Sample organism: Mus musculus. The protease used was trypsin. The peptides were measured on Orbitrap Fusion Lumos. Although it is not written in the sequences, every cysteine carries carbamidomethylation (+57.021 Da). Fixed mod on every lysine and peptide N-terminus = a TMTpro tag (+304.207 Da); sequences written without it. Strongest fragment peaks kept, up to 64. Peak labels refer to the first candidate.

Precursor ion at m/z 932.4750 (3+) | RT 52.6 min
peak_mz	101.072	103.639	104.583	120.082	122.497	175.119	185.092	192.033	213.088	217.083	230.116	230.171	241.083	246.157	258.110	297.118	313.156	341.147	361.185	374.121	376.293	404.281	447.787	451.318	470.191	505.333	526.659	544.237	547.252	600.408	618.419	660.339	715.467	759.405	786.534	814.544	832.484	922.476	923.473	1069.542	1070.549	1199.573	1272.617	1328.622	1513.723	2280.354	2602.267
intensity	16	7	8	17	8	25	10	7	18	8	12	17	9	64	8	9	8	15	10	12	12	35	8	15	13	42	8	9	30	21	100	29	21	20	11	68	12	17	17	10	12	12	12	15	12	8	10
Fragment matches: 175.119 y1; 246.157 y2; 361.185 y3; 547.252 y5; 660.339 y6; 759.405 y7; 922.476 y8; 1069.542 y9; 404.281 b1; 505.333 b2; 618.419 b3; 715.467 b4; 814.544 b5; 600.408 b3-H2O; 376.293 a1; 185.092 int. PD-CO; 213.088 int. PD; 230.116 int. QE-CO; 258.110 int. QE; 341.147 int. PDQ; 470.191 int. PDQE; 101.072 imm. Q; 120.082 imm. F; 923.473 y8 isotope; 1070.549 y9 isotope
Top hit: VTLPVPDQEGQEEFYVLGEDAR 99%
Calculated monoisotopic mass: 2794.3986 Da
Precursor error: +1.6 ppm
Protein: UBX domain-containing protein 6 (Ubxn6, Q99PL6)
Protein's organism: Mus musculus
Precursor neutral mass: 2794.403 Da
Order taken from the database: P6-E13, G18-E19